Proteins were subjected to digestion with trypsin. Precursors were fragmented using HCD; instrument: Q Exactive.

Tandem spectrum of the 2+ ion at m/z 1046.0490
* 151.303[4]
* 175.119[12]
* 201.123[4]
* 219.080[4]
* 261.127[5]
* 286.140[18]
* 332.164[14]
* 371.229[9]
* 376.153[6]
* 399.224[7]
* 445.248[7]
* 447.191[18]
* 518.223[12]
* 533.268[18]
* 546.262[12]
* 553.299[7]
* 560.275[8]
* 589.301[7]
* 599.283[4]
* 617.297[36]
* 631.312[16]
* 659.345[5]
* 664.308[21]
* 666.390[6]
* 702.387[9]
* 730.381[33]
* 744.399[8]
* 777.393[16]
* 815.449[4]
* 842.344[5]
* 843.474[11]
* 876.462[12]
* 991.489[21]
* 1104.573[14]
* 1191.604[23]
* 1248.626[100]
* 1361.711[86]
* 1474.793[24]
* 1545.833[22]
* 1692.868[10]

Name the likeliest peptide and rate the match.
#1 VADIM[Oxidation]AILGSIDVIMGSVDR, 0.99

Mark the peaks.
1248.626 [y12], 1361.711 [y13], 617.297 [b6], 730.381 [b7], 1474.793 [y14], 1191.604 [y11], 1545.833 [y15], 991.489 [y9], 664.308 [y6], 533.268 [y5], 447.191 [internal-ADIM[Oxidation]], 286.140 [b3], 777.393 [y7], 332.164 [internal-IM[Oxidation]A], 1104.573 [y10], 876.462 [y8], 546.262 [b5], 175.119 [y1], 1692.868 [y16], 702.387 [a7], 371.229 [a4], 589.301 [a6], 553.299 [b6-CH4SO], 399.224 [b4], 445.248 [internal-IM[Oxidation]AI], 376.153 [internal-DIM[Oxidation]], 261.127 [internal-IM[Oxidation]], 219.080 [internal-M[Oxidation]A], 201.123 [internal-SI], 599.283 [b6-H2O]

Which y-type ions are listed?
y1, y5, y6, y7, y8, y9, y10, y11, y12, y13, y14, y15 and y16.

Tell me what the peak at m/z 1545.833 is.
What appears at m/z 1545.833 is y15, namely the last 15 residues (AILGSIDVIMGSVDR), charge 1+.

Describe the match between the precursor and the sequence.
The expected m/z is 1046.0449, making the error +4.0 ppm.